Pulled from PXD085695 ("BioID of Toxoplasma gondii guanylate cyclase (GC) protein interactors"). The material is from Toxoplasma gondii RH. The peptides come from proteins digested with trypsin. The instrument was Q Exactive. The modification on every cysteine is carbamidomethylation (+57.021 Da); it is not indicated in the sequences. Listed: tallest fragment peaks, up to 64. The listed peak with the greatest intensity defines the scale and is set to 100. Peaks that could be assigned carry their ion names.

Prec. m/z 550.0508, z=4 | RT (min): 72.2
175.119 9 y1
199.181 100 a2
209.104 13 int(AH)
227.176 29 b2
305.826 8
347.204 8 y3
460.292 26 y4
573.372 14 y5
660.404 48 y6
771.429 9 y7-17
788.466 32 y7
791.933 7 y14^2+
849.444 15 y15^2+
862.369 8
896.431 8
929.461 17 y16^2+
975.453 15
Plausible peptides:
  LLLCDTTLRDAHQSLLATR	99%
Modifications: only the fixed ones
Monoisotopic mass: 2196.1685 Da
Precursor mass error: +2.5 ppm
Cleavages seen: 10 of 18
Protein: pyruvate carboxylase (BN1205_032410, V4YQK1)
Observed mass: 2196.174 Da
Order taken from the database: T6-H12, A17-T18